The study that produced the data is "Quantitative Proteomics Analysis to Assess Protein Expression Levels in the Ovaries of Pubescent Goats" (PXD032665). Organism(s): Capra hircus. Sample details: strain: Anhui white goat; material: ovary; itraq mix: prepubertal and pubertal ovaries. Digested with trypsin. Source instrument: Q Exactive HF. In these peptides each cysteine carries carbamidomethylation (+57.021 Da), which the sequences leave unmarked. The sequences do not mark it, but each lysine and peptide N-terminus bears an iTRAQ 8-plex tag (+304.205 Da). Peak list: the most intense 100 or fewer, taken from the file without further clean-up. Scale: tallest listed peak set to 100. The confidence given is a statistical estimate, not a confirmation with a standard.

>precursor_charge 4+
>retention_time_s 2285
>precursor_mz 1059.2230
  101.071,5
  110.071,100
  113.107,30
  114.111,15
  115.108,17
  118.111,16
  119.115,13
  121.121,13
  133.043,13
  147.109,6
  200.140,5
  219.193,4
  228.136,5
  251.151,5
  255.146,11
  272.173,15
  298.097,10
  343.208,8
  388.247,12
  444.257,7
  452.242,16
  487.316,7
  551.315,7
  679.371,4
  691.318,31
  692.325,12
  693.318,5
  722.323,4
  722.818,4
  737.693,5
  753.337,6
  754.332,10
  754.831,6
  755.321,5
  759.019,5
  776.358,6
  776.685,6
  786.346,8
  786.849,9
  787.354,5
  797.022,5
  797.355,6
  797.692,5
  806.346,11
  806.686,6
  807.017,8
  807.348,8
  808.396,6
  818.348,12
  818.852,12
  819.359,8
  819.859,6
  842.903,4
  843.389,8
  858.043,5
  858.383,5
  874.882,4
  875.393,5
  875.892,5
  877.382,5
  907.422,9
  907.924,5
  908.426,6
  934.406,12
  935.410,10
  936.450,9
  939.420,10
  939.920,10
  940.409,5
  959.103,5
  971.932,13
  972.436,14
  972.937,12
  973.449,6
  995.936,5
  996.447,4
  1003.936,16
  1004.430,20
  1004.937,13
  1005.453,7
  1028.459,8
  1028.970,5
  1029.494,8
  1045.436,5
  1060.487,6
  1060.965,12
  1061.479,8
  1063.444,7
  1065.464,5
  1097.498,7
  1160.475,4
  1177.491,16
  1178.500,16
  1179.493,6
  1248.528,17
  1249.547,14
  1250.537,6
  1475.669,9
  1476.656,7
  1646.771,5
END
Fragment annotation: 272.17 y2, 343.21 y3, 444.26 y4, 691.32 y6, 806.35 y7, 934.41 y8, 1063.44 y9, 1177.49 y10, 1248.53 y11, 1475.67 y13, 786.35 y21^3+, 452.24 b1, 551.32 b2, 679.37 b3, 754.33 b9^2+, 818.35 b10^2+, 874.88 b11^2+, 939.42 b12^2+, 1003.94 b13^2+, 255.15 y2-NH3, 1045.44 y9-H2O, 1160.48 y10-NH3, 487.32 b2-CH4SO, 200.14 internal VQ-CO, 228.14 internal VQ, 251.15 internal LH, 298.10 internal CH, 101.07 immonium Q, 110.07 immonium H, 133.04 immonium C(cam), 113.11 reporter ion, 114.11 reporter ion, 115.11 reporter ion, 118.11 reporter ion, 119.12 reporter ion, 121.12 reporter ion, 692.33 y6 iso1, 754.83 b9^2+ iso1, 807.35 y7 iso1, 818.85 b10^2+ iso1, 819.36 b10^2+ iso2, 819.86 b10^2+ iso3, 935.41 y8 iso1, 939.92 b12^2+ iso1, 1004.43 b13^2+ iso1, 1004.94 b13^2+ iso2, 1178.50 y10 iso1
Ranking:
#1 M(ox)VQEQCCHNQLEELHCATGINLANEQDSCTAPR, 0.99
PTMs: oxidation on M1 | Molecular formula: C162[13C]7H273N54[15N]O62S5 | Monoisotopic mass: 4232.8709 Da | Error: -1.9 ppm | Explained intensity: 64% | Bond coverage: 18 of 32 | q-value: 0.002 | From protein: Fibulin-1 (FBLN1, A0A452F2R0) | Position in protein: 70-102